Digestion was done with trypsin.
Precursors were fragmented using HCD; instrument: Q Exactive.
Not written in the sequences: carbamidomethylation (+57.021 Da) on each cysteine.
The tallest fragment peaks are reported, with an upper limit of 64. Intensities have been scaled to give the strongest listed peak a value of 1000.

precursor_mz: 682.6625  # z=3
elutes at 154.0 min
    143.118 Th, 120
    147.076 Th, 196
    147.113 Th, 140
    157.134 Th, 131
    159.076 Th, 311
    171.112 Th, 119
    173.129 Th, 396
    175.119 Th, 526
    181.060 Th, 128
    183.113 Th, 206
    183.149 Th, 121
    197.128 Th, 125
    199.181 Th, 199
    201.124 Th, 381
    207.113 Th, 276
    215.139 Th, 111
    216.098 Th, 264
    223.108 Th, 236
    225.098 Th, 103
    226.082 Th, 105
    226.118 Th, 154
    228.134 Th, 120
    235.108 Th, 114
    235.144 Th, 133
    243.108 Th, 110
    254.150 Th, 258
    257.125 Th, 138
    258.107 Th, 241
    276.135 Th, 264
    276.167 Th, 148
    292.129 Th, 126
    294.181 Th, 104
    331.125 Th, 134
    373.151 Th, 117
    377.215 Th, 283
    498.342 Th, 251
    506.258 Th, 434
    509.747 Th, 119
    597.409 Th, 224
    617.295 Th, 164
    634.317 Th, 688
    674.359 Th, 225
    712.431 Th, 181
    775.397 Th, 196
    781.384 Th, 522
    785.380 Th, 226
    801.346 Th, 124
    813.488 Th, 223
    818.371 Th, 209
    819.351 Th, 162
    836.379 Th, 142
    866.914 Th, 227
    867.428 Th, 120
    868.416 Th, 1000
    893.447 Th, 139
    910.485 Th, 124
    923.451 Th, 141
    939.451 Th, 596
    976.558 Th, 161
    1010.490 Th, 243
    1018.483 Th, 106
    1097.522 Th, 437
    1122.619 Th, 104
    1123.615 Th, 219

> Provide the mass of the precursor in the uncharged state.
2044.966 Da. Working: subtract the proton mass 1.00728 from the m/z, then multiply by 3.

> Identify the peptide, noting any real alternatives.
ASLNTDSFISAASFQETTR
Assignment confidence: 99%
Competing matches: none

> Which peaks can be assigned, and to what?
868.416 is y7, 634.317 is y5, 939.451 is y8, 175.119 is y1, 781.384 is y6, 1097.522 is y10, 506.258 is y4, 173.129 is int. SL-CO, 201.124 is int. SL, 159.076 is b2, 377.215 is y3, 207.113 is int. SF-CO, 216.098 is int. NT, 276.135 is int. FQ, 254.150 is b3-H2O, 1010.490 is y9, 258.107 is int. QE, 818.371 is b8-H2O, 183.113 is int. SL-H2O, 617.295 is y5-NH3, 819.351 is b8-NH3, 276.167 is y2, 836.379 is b8, 331.125 is int. NTD, 228.134 is int. LN, 235.108 is int. SF, 1018.483 is b10-H2O

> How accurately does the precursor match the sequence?
That is an error of -2.2 ppm, since the calculated m/z is 682.6640.

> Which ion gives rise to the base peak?
m/z 868.416: y7, the last 7 residues (SFQETTR), charge 1+.

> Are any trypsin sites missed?
Missed cleavages: none.